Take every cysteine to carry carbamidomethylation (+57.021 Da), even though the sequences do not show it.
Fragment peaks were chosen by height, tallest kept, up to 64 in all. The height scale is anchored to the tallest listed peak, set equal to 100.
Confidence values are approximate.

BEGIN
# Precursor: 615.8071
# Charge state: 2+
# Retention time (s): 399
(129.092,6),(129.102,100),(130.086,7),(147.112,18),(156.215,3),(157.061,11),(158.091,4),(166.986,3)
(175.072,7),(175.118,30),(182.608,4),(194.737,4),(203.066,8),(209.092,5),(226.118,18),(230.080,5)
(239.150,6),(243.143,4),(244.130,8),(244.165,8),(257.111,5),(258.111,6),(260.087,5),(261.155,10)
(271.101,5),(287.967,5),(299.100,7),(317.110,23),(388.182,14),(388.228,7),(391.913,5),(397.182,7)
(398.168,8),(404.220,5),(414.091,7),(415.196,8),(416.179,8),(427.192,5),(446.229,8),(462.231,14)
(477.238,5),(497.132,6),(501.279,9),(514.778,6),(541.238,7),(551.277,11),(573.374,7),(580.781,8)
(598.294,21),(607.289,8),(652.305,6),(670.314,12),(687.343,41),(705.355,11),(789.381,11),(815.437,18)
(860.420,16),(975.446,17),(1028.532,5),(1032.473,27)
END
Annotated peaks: y1 (147.112); y2 (261.155); y4 (462.231); y6 (687.343); y7 (815.437); y10++ (514.778); b2 (203.066); b3 (260.087); b4 (317.110); b5 (416.179); y1-H2O (129.102); y1-NH3 (130.086); y2-H2O (243.143); y2-NH3 (244.130); y6-NH3 (670.314); b4-H2O (299.100); b5-H2O (398.168); a2 (175.072); a5 (388.182); p-NH3++ (607.289); PQSN internal (427.192); PQSNN internal (541.238)
Likeliest peptide: SDGGVKPQSNNK
Probability: 99%
Modified residues: none | Theoretical neutral mass: 1229.6000 Da | Precursor mass error: -0.3 ppm | Explained intensity: 50% | Cleavages seen: 8 of 11 | From protein: Isoform 9 of Calcium/calmodulin-dependent protein kinase type II subunit gamma (CAMK2G, Q13555-9) | Neutral mass: 1229.600 Da | Residues whose order the peaks leave open: S1-D2, P7-Q8, S9-N10

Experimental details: The sample is from Homo sapiens. Recorded for this sample: strain: HEK293T; material: cells; genotype: overexpression of Flag-tagged Amuc_2172; treatment: bait: Flag-Amuc_2172; extract: anti-Flag immunoprecipitation. Digestion enzyme: trypsin. Fragmentation by HCD; spectra measured on Orbitrap Fusion Lumos.